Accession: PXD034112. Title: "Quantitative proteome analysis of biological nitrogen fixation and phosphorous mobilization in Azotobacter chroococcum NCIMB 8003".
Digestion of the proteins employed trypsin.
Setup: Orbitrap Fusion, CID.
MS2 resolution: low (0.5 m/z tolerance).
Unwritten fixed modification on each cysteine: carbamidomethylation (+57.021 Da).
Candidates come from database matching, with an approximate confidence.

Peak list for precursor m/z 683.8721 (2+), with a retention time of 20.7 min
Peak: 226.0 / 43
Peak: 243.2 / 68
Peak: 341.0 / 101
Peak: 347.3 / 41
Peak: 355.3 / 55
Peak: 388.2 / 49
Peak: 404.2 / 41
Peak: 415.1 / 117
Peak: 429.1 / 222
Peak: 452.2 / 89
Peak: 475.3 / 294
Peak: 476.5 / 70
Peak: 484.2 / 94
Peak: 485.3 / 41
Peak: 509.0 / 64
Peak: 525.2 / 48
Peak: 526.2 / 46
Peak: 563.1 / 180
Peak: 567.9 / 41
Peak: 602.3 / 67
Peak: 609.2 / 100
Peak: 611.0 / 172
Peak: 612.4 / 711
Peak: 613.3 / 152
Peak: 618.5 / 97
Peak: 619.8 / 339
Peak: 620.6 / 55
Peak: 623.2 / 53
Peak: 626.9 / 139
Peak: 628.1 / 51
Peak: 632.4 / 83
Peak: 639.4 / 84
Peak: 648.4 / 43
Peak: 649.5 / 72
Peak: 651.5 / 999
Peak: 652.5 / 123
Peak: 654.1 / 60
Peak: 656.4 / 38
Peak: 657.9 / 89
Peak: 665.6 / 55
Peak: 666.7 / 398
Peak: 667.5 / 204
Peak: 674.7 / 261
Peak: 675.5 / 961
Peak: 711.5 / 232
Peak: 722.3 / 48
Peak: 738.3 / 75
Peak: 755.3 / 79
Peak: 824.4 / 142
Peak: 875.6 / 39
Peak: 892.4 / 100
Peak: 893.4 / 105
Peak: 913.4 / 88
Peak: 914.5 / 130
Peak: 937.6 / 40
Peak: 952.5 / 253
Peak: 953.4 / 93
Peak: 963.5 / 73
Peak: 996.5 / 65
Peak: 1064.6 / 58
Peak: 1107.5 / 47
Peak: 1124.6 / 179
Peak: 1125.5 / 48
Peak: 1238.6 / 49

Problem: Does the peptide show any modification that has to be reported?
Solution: No reportable modification.

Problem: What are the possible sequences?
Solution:
* NQGDQLVHATRK, confident, 99%

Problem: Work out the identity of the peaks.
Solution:
- 404.2: y3
- 475.3: y4
- 612.4: y5
- 711.5: y6
- 824.4: y7
- 952.5: y8
- 1124.6: y10
- 563.1: y10²⁺
- 626.9: y11²⁺
- 243.2: b2
- 415.1: b4
- 755.3: b7
- 892.4: b8
- 963.5: b9
- 1064.6: b10
- 611.0: b11²⁺
- 1107.5: y10-NH3
- 226.0: b2-NH3
- 525.2: b5-H2O
- 738.3: b7-NH3
- 674.7: prec-H2O²⁺
- 476.5: y4+i
- 613.3: y5+i
- 953.4: y8+i
- 1125.5: y10+i

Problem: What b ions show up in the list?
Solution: b2, b4, b7, b8, b9, b10 and b11.

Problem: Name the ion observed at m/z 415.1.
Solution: The peak at m/z 415.1 belongs to b4, i.e. the first 4 residues (NQGD), charge 1+.

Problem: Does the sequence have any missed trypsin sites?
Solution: 1; cleavage was missed after R11.